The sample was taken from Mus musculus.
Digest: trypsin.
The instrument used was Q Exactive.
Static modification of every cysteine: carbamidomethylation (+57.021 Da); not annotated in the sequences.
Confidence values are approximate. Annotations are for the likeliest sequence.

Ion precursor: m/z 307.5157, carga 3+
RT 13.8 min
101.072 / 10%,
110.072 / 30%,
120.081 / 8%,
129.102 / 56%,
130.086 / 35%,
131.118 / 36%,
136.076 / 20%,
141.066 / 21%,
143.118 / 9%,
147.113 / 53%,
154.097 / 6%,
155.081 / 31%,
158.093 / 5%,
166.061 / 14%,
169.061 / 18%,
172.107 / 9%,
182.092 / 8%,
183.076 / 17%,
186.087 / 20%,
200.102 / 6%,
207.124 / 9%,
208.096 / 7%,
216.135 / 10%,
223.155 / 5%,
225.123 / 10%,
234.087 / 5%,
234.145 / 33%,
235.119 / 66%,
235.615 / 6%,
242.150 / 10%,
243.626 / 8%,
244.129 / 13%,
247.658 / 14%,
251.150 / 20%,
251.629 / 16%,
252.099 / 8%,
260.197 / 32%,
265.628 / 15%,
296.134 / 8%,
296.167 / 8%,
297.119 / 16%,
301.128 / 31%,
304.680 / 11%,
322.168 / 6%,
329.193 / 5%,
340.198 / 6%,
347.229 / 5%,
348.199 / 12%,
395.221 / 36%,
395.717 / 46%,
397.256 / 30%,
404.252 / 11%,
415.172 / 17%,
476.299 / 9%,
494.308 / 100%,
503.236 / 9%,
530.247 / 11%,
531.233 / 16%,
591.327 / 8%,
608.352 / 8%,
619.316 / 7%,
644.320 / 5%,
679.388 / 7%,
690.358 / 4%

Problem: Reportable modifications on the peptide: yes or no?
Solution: None to report.

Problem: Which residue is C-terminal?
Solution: Lysine, K.

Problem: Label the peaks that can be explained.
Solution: immonium Q (101.072); immonium H (110.072); y1-H2O (129.102); y1-NH3 (130.086); y1 (147.113); b2-NH3 (225.123); b2 (242.150); y4++ (247.658); y2 (260.197); y5-NH3++ (296.167); y5++ (304.680); b6-H2O++ (322.168); y6++ (340.198); y7-NH3++ (395.717); y3 (397.256); y4-H2O (476.299); y4 (494.308); y5-NH3 (591.327); y5 (608.352); b6-NH3 (644.320); y6 (679.388)

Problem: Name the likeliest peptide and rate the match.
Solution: LQANPHLK
Confidence: secure, 99%

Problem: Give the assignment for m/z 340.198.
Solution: m/z 340.198 is labelled y6++, which refers to the last 6 residues (ANPHLK), charge 2+.

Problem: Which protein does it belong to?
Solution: Aminoacylase-1 (Acy1, Q99JW2), residues 237 to 244.

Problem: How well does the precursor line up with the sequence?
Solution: Theoretical m/z 307.5153; mass error +1.4 ppm.